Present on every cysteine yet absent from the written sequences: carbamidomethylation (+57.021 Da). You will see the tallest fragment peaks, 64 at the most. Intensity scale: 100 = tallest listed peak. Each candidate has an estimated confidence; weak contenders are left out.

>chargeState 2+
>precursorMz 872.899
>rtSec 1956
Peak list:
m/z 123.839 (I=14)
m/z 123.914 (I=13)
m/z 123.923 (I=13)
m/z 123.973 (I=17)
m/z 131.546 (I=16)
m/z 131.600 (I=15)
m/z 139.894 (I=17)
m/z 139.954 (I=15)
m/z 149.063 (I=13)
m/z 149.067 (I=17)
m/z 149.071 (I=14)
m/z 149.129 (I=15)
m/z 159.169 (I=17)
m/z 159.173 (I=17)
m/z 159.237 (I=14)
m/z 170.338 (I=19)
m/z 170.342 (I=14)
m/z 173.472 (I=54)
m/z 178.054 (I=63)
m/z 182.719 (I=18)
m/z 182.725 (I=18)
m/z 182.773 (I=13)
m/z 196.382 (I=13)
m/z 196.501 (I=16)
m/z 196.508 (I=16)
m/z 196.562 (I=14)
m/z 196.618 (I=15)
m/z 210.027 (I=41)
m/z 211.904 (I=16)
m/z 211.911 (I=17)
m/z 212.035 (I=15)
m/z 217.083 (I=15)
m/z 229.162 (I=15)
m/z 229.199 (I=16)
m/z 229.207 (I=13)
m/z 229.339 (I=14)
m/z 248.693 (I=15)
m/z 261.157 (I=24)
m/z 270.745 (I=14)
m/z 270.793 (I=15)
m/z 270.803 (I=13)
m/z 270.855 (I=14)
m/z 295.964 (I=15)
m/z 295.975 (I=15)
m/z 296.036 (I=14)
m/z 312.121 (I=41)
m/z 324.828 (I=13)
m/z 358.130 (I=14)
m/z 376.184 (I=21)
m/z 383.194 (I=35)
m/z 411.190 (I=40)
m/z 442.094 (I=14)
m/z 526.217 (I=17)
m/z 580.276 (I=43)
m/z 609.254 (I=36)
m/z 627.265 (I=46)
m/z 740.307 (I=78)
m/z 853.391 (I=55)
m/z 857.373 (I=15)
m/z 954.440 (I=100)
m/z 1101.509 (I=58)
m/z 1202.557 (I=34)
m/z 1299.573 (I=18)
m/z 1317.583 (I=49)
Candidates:
- QAEVDTFTLCGFDGGK	99%
Modified residues: only the fixed ones
Elemental formula: C75H113N19O27S
Calculated mass: 1743.7774 Da
Matched intensity: 42%
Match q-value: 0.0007
Protein match: Similar to phosphoheptose isomerase (gmhA, Q1Q6W1)
Position in protein: 136-151
Observed mass: 1743.783 Da
Fragment matches:
217.083  int. DT
261.157  y_3
312.121  b_3-NH3
376.184  y_4
411.190  b_4-NH3
526.217  b_5-NH3
580.276  y_6
627.265  b_6-NH3
740.307  y_7
853.391  y_8
954.440  y_9
1101.509  y_10
1202.557  y_11
1299.573  y_12-H2O
1317.583  y_12

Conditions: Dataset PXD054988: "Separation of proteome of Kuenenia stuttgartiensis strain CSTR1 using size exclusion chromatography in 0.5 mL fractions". Organism: Candidatus Kuenenia stuttgartensis. The sample: run type: fraction series; strain: CSTR1; material: cell extract; extract: size exclusion fraction F18 (0.5 mL); fraction: F18. The sample was digested using trypsin. The peptide ions were fragmented by HCD; the mass spectrometer was Orbitrap Fusion.